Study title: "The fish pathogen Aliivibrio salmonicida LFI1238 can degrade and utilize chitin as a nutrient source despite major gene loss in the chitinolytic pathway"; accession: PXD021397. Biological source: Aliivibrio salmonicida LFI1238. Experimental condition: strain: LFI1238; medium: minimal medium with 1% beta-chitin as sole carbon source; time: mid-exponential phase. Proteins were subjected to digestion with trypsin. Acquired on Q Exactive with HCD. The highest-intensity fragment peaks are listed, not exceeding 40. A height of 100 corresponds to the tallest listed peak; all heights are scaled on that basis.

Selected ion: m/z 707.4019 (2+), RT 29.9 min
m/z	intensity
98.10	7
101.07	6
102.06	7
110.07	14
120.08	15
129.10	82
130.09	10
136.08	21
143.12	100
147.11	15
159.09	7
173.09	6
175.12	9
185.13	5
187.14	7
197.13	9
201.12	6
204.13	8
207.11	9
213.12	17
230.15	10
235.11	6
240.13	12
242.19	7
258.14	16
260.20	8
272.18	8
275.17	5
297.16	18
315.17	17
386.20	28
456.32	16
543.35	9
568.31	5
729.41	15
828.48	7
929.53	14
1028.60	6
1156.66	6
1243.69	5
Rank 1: (cam)-LSGAVTVGESPVLK
Reliability: very likely, 85%
Elemental formula: C62H108N16O21
Monoisotopic mass: 1412.7875 Da
Bond coverage: 11 of 13
Measured neutral mass: 1412.789 Da
Order taken from the database: G8-E9, P11-V12
Annotation: 102.06 is immonium E, 129.10 is y1-H2O, 130.09 is y1-NH3, 143.12 is a1, 147.11 is y1, 197.13 is internal-PV, 201.12 is internal-VT, 230.15 is a2, 240.13 is b2-H2O, 242.19 is y2-H2O, 258.14 is b2, 260.20 is y2, 297.16 is b3-H2O, 315.17 is b3, 386.20 is b4, 456.32 is y4, 543.35 is y5, 568.31 is b6-H2O, 729.41 is y7, 828.48 is y8, 929.53 is y9, 1028.60 is y10, 1156.66 is y12, 1243.69 is y13